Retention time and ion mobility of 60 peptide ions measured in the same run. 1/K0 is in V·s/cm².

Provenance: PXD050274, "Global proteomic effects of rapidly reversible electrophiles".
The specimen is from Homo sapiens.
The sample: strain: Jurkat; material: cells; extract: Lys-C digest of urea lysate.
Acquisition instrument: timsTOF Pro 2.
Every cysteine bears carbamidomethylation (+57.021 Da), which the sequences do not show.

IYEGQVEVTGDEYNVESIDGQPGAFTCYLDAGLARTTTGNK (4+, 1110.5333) RT 43.5 min; 1/K0 = 1.197
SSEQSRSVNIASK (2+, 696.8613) RT 15.8 min; 1/K0 = 0.992
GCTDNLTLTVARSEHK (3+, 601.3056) RT 23.6 min; 1/K0 = 0.876
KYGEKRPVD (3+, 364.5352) RT 12.0 min; 1/K0 = 0.722
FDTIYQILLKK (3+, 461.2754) RT 40.6 min; 1/K0 = 0.766
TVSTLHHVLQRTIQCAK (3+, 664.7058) RT 24.9 min; 1/K0 = 0.925
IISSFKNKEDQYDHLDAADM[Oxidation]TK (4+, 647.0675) RT 24.1 min; 1/K0 = 0.932
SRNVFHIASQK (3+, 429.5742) RT 19.5 min; 1/K0 = 0.792
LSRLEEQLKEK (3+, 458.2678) RT 20.2 min; 1/K0 = 0.784
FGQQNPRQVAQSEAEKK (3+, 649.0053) RT 18.4 min; 1/K0 = 0.914
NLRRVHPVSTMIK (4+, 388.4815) RT 19.2 min; 1/K0 = 0.763
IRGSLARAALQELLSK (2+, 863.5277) RT 36.4 min; 1/K0 = 1.123
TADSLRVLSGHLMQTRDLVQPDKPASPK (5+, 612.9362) RT 32.0 min; 1/K0 = 0.908
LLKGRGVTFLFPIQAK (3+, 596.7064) RT 35.9 min; 1/K0 = 0.924
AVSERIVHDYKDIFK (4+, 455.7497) RT 28.9 min; 1/K0 = 0.755
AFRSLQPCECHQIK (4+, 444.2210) RT 21.1 min; 1/K0 = 0.779
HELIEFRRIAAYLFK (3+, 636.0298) RT 41.1 min; 1/K0 = 0.858
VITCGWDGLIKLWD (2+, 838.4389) RT 50.0 min; 1/K0 = 1.073
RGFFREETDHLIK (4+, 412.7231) RT 25.0 min; 1/K0 = 0.741
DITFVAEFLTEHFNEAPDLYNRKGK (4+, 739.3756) RT 47.8 min; 1/K0 = 0.906
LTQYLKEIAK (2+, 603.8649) RT 27.0 min; 1/K0 = 0.973
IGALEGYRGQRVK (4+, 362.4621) RT 20.2 min; 1/K0 = 0.707
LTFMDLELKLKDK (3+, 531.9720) RT 37.8 min; 1/K0 = 0.793
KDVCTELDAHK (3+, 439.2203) RT 17.1 min; 1/K0 = 0.741
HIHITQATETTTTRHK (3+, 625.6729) RT 14.2 min; 1/K0 = 0.844
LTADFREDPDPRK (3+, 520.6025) RT 21.9 min; 1/K0 = 0.816
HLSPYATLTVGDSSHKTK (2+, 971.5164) RT 22.6 min; 1/K0 = 1.233
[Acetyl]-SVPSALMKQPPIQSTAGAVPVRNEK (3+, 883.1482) RT 33.5 min; 1/K0 = 1.114
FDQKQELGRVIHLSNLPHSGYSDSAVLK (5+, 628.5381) RT 32.5 min; 1/K0 = 0.942
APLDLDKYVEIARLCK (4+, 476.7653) RT 38.2 min; 1/K0 = 0.810
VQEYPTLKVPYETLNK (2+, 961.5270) RT 32.8 min; 1/K0 = 1.168
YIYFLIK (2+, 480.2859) RT 40.3 min; 1/K0 = 0.819
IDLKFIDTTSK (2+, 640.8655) RT 32.5 min; 1/K0 = 0.967
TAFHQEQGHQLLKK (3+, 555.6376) RT 16.8 min; 1/K0 = 0.833
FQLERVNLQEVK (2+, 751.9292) RT 31.1 min; 1/K0 = 1.054
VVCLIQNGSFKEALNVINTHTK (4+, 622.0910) RT 38.5 min; 1/K0 = 0.864
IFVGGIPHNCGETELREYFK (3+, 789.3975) RT 34.7 min; 1/K0 = 1.058
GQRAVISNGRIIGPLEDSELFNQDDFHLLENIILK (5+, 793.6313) RT 49.9 min; 1/K0 = 1.035
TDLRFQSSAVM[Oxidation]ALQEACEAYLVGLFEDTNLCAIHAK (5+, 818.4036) RT 54.3 min; 1/K0 = 1.005
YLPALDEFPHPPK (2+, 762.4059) RT 35.4 min; 1/K0 = 1.086
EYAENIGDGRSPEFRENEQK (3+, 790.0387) RT 22.6 min; 1/K0 = 0.939
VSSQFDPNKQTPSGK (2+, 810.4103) RT 18.7 min; 1/K0 = 1.031
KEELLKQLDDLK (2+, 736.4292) RT 29.9 min; 1/K0 = 1.029
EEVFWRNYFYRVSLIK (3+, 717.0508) RT 41.0 min; 1/K0 = 0.938
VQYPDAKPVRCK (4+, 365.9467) RT 17.3 min; 1/K0 = 0.712
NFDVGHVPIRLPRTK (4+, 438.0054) RT 29.6 min; 1/K0 = 0.734
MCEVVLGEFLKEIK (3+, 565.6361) RT 43.7 min; 1/K0 = 0.882
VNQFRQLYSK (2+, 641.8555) RT 23.5 min; 1/K0 = 0.954
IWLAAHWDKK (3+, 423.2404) RT 28.2 min; 1/K0 = 0.727
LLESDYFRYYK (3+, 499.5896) RT 32.5 min; 1/K0 = 0.818
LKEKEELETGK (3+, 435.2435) RT 14.4 min; 1/K0 = 0.758
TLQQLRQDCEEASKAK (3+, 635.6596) RT 20.8 min; 1/K0 = 0.891
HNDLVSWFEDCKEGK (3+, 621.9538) RT 35.0 min; 1/K0 = 0.899
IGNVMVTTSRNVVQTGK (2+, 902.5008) RT 25.7 min; 1/K0 = 1.180
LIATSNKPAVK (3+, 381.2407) RT 17.4 min; 1/K0 = 0.742
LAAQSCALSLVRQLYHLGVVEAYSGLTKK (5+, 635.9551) RT 49.1 min; 1/K0 = 0.899
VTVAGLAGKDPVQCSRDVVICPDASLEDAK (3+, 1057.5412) RT 33.3 min; 1/K0 = 1.143
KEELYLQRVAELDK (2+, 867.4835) RT 30.1 min; 1/K0 = 1.103
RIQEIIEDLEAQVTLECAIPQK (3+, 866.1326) RT 47.5 min; 1/K0 = 1.101
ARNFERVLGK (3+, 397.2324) RT 20.2 min; 1/K0 = 0.704